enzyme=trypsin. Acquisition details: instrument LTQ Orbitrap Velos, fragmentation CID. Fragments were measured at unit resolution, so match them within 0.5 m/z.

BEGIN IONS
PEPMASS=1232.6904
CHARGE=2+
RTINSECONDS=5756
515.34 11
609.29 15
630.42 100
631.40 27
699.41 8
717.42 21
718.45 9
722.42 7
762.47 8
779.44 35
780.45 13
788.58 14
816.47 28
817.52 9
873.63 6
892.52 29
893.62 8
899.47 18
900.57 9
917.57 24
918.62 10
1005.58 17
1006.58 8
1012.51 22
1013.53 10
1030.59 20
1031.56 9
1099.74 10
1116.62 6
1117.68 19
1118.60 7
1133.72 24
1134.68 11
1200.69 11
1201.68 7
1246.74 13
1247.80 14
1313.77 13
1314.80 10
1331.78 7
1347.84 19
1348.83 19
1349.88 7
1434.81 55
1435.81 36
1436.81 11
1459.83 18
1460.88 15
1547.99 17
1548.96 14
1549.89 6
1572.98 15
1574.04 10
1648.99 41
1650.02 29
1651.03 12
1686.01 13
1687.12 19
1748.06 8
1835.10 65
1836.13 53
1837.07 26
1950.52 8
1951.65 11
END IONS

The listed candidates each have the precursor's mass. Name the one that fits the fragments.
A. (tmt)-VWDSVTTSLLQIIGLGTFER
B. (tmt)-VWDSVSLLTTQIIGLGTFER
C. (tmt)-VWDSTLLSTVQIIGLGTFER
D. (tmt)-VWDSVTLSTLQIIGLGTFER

Answer D: (tmt)-VWDSVTLSTLQIIGLGTFER. b and y ions matched in the spectrum: 21 for A, 19 for B, 17 for C and 25 for D.

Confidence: very high
Marked peaks: b3 at 630.42; y17 at 1835.10; y13 at 1434.81; y17 M+1 at 1836.13; y15 at 1648.99; y13 M+1 at 1435.81; y7 at 779.44; y8 at 892.52; y15 M+1 at 1650.02; b5 at 816.47; b3 M+1 at 631.40; y10 at 1133.72; b6 at 917.57; b4 at 717.42; b7 at 1030.59; y12 M+1 at 1348.83; y12 at 1347.84; b8 at 1117.68; b6-H2O at 899.47; b11 at 1459.83; y9 at 1005.58; y14 at 1547.99; y5 at 609.29; b12 at 1572.98; b11 M+1 at 1460.88; a5 at 788.58; y14 M+1 at 1548.96; b10-H2O at 1313.77; b13 at 1686.01; y7 M+1 at 780.45; y11 at 1246.74; b9-H2O at 1200.69; y10 M+1 at 1134.68; b2 at 515.34; b6 M+1 at 918.62; b12 M+1 at 1574.04; b10-H2O M+1 at 1314.80; b8-H2O at 1099.74; b7 M+1 at 1031.56; b6-H2O M+1 at 900.57; b4 M+1 at 718.45; b5 M+1 at 817.52; y16 at 1748.06; y9 M+1 at 1006.58; b4-H2O at 699.41; y8 M+1 at 893.62; y7-NH3 at 762.47; b10 at 1331.78; b8 M+1 at 1118.60; y6 at 722.42; y10-NH3 at 1116.62